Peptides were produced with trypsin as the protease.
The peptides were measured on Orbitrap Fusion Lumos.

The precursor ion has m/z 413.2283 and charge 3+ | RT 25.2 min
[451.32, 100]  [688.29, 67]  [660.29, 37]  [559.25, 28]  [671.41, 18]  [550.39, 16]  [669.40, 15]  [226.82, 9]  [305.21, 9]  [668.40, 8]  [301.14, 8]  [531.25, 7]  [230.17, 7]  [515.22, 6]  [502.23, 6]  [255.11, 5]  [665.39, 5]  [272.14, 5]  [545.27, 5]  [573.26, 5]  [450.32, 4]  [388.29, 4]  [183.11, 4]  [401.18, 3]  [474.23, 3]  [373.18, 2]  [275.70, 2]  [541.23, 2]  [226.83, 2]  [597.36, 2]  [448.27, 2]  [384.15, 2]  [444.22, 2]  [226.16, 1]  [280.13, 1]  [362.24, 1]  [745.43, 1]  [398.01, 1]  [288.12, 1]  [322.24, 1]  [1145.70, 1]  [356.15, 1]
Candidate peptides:
1. DRETGEVK[+304.2071] | confident, 99%
PTMs: a TMTpro tag on K8 | Calculated mass: 1236.6635 Da | Intensity explained: 73% | Precursor neutral mass: 1236.663 Da
Peak annotations: 451.32: y1, 688.29: b6, 660.29: a6, 559.25: b5, 550.39: y2, 305.21: tag ion, 531.25: a5, 502.23: b4, 255.11: b2-NH3, 272.14: b2, 401.18: b3, 474.23: a4, 373.18: a3, 275.70: y2++, 541.23: b5-H2O, 384.15: b3-NH3, 444.22: internal RETG, 226.16: y1++, 280.13: b5++, 288.12: internal ETG